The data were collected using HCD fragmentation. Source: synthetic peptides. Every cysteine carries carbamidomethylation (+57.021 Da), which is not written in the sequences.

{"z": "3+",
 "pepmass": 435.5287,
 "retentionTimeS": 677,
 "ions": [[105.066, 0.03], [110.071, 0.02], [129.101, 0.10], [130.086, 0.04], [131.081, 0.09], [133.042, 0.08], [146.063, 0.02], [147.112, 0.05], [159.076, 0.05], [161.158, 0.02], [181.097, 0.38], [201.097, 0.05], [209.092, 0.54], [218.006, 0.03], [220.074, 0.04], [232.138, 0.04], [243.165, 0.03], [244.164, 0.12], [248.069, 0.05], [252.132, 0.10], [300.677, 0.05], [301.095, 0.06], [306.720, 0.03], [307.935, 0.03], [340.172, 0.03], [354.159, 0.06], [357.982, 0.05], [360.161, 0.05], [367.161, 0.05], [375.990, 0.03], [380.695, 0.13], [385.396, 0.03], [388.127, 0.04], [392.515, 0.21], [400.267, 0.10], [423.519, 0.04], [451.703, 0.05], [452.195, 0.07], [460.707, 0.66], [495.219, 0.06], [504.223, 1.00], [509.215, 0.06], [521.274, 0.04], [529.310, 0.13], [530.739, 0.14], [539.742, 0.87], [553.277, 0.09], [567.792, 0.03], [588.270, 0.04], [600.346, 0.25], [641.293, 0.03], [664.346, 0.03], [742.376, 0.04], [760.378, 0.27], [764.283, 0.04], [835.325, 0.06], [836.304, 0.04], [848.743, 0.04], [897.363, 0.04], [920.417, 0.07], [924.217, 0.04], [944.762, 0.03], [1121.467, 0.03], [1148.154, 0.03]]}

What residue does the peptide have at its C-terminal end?
K, that is, lysine.

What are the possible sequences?
EPASCCAERPK
Confidence: very high

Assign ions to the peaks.
y1-H2O at 129.101 | y1-NH3 at 130.086 | int AS-CO at 131.081 | imm(C(cam)) at 133.042 | y1 at 147.112 | int AS at 159.076 | b2-H2O at 209.092 | int SC-CO at 220.074 | y2 at 244.164 | int SC at 248.069 | y5^2 at 300.677 | y9^3 at 360.161 | b4-H2O at 367.161 | y6^2 at 380.695 | y10^3 at 392.515 | y3 at 400.267 | y7-H2O^2 at 451.703 | y7-NH3^2 at 452.195 | y7^2 at 460.707 | y8-H2O^2 at 495.219 | y8^2 at 504.223 | y4 at 529.310 | y9-H2O^2 at 530.739 | y9^2 at 539.742 | y10^2 at 588.270 | y5 at 600.346 | y6 at 760.378 | y7 at 920.417